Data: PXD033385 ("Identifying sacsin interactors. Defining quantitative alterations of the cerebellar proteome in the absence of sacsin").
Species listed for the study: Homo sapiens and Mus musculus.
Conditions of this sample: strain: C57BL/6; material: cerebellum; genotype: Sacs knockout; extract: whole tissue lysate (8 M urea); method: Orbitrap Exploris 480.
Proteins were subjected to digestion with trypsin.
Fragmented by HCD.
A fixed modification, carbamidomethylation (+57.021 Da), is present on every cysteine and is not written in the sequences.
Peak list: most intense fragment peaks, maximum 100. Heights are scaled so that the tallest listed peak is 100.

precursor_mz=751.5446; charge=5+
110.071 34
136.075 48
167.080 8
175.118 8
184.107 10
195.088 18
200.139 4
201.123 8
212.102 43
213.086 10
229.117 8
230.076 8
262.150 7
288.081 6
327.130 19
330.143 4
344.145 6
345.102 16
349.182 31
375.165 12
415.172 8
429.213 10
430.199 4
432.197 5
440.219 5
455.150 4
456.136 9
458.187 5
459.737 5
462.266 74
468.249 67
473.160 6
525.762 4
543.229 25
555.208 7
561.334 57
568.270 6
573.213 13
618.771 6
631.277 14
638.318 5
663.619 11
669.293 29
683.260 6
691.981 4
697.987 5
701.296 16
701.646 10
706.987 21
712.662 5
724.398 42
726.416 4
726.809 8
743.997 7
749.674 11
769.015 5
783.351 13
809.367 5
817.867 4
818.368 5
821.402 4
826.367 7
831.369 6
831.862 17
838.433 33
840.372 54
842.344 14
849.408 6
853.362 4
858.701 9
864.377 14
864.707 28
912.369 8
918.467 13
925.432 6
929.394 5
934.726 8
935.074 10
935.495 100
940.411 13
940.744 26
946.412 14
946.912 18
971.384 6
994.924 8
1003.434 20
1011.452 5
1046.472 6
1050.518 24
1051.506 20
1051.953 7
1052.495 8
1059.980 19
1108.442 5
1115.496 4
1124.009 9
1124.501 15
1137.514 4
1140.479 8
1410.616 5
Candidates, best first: {"HGGYQPSDEHKTDLNPDNLQGGDDLDPNYVLSSR": 0.99}
Calculated mass: 3752.6939 Da; Precursor mass error: -1.9 ppm; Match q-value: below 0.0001; Measured neutral mass: 3752.687 Da; Order not fixed by the main ion series: H1-G2, G3-Y4, P6-D8, P16-D17, G21-D24
Identified fragments:
- y8, 935.50
- y4, 462.27
- y8^2, 468.25
- y5, 561.33
- b15^2, 840.37
- imm. Y, 136.08
- NP internal, 212.10
- y6, 724.40
- imm. H, 110.07
- y7, 838.43
- y3, 349.18
- b12^2, 669.29
- b24^3+i, 864.71
- b26^3+i, 940.74
- b5, 543.23
- y9, 1050.52
- b19^3, 706.99
- b18^2, 1003.43
- NPD internal, 327.13
- b19^2, 1059.98
- b17^2+i, 946.91
- b2, 195.09
- b15-NH3^2, 831.86
- GGDD internal, 345.10
- b20^2+i, 1124.50
- b24^3, 864.38
- b8, 842.34
- b17^3, 631.28
- b17^2, 946.41
- b14^2, 783.35
- y8-NH3, 918.47
- b26^3, 940.41
- PNY internal, 375.17
- b20^3, 749.67
- PD internal, 213.09
- NP-CO internal, 184.11
- b20^2, 1124.01
- DL internal, 229.12
- LS internal, 201.12
- DN internal, 230.08
- b13^2, 726.81
- b18-NH3^2, 994.92
- b4, 415.17
- y1, 175.12
- y2, 262.15
- b9, 971.38
- PDNLQ internal, 568.27
- b11^2, 618.77
- DDL internal, 344.15
- GDD internal, 288.08
- b15-H2O^2, 831.37
- y8-NH3^2, 459.74
- b10, 1108.44
- y9^2, 525.76
- b20-NH3^2, 1115.50